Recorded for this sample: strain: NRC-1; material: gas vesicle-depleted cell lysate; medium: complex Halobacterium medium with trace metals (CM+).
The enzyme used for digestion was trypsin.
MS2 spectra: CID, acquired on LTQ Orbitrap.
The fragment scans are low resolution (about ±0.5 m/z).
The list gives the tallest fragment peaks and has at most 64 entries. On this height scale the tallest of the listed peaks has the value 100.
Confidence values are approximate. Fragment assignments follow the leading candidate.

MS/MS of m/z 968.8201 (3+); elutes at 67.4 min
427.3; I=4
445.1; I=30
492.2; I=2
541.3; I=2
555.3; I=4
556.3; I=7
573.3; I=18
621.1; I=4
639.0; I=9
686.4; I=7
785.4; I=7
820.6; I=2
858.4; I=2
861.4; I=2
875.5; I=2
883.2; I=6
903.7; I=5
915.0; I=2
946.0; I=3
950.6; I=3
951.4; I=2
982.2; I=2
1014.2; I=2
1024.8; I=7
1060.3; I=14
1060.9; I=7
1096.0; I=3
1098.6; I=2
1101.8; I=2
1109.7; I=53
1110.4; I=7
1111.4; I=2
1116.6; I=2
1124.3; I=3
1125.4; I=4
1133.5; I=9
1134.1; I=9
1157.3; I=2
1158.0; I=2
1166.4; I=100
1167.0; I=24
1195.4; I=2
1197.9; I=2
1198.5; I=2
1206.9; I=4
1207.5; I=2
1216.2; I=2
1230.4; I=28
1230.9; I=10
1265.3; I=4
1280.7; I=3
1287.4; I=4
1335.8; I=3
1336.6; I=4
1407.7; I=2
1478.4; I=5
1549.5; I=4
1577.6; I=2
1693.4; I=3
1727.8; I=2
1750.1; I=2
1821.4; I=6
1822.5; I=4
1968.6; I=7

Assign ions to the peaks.
- 1166.4: b24++
- 1109.7: b23++
- 445.1: y5+
- 1230.4: b25++
- 573.3: y6+
- 1060.3: b22++
- 639.0: b6+
- 1133.5: y24++
- 686.4: y7+
- 556.3: y6-NH3+
- 785.4: y8+
- 883.2: b8+
- 621.1: b6-H2O+
- 1206.9: y25++
- 555.3: y6-H2O+
- 427.3: y5-H2O+
- 1549.5: b16+
- 1336.6: b13+
- 1280.7: y26++
- 1407.7: b14+
- 875.5: b18++
- 820.6: y18++
- 1098.6: y11+
- 492.2: b5+

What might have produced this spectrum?
ASDAFFPFPDGIAAAAEAGIEAVIQPGGSK, 0.99

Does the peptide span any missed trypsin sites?
Zero missed sites.